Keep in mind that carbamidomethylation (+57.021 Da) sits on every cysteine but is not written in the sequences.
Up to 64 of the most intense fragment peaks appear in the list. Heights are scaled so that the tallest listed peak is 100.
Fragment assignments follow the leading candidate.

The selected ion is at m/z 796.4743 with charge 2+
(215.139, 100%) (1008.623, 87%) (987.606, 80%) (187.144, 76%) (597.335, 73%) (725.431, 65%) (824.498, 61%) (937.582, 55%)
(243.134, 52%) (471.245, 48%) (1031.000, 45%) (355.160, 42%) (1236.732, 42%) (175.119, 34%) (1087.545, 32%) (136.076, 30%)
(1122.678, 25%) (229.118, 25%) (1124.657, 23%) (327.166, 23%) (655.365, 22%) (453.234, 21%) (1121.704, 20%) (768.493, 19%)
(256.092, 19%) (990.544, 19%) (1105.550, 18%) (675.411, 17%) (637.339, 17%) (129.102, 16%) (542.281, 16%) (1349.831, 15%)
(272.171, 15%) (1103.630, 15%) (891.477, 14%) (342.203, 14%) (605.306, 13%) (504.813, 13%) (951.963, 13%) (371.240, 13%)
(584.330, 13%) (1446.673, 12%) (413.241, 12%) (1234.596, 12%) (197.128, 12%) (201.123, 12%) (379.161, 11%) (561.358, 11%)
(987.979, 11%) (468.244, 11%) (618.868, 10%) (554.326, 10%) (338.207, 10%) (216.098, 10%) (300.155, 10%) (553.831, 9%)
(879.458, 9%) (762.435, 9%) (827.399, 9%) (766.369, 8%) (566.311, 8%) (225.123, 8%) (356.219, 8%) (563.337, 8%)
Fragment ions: y1 (175.12) | VP internal (197.13) | ID-28 internal (201.12) | a2 (215.14) | b2-18 (225.12) | ID internal (229.12) | b2 (243.13) | y2 (272.17) | DIA internal (300.16) | b3-18 (338.21) | IID internal (342.20) | b3 (356.22) | y3 (371.24) | IDIA internal (413.24) | b4-18 (453.23) | b4 (471.25) | y9(2+) (504.81) | y10(2+) (561.36) | b5 (584.33) | y5 (597.34) | y11(2+) (618.87) | b6 (655.37) | y12(2+) (675.41) | y6 (725.43) | y7 (824.50) | y8 (937.58) | y9 (1008.62) | y10 (1121.70) | y11 (1236.73)
Putative peptide: EIIDIALVKPEVPR
How sure: secure
Elemental formula: C73H126N18O21 | Monoisotopic mass: 1590.9345 Da | Explained intensity: 55% | Precursor neutral mass: 1590.934 Da | Stretches of unproven order: E1-I2, P10-E11
Probably co-isolated: TLISASNRVPDEPELEALYDR (3+), giving y6 (766.37) | y7 (879.46) | y9 (1105.55) | y10 (1234.60) | y12 (1446.67)

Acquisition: Sample conditions: organism: Metallosphaera javensis; material: whole cells; treatment: none (host monoculture). enzyme=trypsin. Instrument: Orbitrap Exploris 480; fragmentation: HCD.